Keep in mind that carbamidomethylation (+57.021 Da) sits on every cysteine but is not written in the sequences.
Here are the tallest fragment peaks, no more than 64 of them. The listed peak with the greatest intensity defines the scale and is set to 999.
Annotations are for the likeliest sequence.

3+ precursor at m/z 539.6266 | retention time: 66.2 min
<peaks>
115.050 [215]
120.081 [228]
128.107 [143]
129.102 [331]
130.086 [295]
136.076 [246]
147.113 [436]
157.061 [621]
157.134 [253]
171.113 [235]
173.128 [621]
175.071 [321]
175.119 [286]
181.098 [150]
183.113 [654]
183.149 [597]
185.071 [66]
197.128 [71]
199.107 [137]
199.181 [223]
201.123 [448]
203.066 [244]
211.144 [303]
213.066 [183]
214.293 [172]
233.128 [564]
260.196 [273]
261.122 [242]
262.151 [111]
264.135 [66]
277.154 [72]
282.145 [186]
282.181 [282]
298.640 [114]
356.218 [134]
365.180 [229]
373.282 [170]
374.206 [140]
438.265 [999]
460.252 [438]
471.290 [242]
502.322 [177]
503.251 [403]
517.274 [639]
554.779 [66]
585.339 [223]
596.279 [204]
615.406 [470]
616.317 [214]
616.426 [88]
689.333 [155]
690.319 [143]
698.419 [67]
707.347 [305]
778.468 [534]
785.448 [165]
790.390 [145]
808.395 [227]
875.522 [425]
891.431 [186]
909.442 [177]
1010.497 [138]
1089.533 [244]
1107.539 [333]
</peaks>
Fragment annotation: 175.119: y1 | 460.252: y4 | 517.274: y5 | 707.347: y6 | 808.395: y7 | 909.442: y8 | 1010.497: y9 | 1107.539: y10 | 201.123: b2 | 689.333: y6-H2O | 690.319: y6-NH3 | 790.390: y7-H2O | 891.431: y8-H2O | 1089.533: y10-H2O | 183.113: b2-H2O | 282.181: b3-H2O | 173.128: a2
Rank 1: VTVPLPTTTW[+3.9949]GPSTR
Probability: 90%
PTMs: oxidation to kynurenine on W10
Calculated mass: 1615.8570 Da
Error: +0.6 ppm
Explained intensity: 31%
Backbone bonds with an ion: 9 of 14
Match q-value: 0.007
Protein's organism: Dreissena polymorpha
Measured neutral mass: 1615.858 Da

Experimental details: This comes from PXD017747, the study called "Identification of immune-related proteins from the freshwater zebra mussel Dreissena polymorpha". Source organism: Dreissena polymorpha. Protein digestion was performed with trypsin. Run on Q Exactive HF.